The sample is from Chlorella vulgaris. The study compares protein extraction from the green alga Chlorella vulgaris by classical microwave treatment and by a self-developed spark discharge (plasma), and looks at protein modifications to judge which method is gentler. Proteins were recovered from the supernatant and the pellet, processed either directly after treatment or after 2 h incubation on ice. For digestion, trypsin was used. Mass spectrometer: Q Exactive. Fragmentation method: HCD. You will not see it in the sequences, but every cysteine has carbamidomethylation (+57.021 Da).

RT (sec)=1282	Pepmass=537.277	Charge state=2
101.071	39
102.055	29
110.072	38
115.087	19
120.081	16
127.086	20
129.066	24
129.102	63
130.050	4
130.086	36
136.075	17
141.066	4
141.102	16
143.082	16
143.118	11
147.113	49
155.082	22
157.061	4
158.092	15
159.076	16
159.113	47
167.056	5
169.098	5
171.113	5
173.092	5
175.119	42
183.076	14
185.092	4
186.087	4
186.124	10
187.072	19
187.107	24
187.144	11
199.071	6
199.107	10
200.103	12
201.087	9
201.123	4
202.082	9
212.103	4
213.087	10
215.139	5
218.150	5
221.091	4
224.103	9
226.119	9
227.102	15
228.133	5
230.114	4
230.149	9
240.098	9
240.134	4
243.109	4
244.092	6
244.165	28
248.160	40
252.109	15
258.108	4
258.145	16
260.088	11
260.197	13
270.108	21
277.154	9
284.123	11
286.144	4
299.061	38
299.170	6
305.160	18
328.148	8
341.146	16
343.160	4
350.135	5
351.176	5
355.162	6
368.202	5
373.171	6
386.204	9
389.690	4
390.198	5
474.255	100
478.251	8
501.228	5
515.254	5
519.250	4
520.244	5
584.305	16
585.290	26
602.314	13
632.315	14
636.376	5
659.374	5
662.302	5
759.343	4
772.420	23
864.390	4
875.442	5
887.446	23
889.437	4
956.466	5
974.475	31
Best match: VSDGIQPETK [99%]
Molecular formula: C45H76N12O18; Intensity explained: 45%; Measured neutral mass: 1072.539 Da; Order taken from the database: G4-I5, P7-E8
Ion assignments:
* 474.255 = y4
* 129.102 = y1-H2O
* 147.113 = y1
* 159.113 = a2
* 248.160 = y2
* 101.071 = Q immonium
* 130.086 = y1-NH3
* 974.475 = y9
* 102.055 = E immonium
* 585.290 = y5-NH3
* 187.107 = b2
* 887.446 = y8
* 772.420 = y7
* 584.305 = y5-H2O
* 341.146 = b4-H2O
* 602.314 = y5
* 260.088 = int. SDG
* 284.123 = b3-H2O
* 230.149 = y2-H2O
* 328.148 = int. PET
* 373.171 = int. SDGI
* 355.162 = int. QPE
* 299.170 = int. GIQ
* 169.098 = b2-H2O
* 956.466 = y9-H2O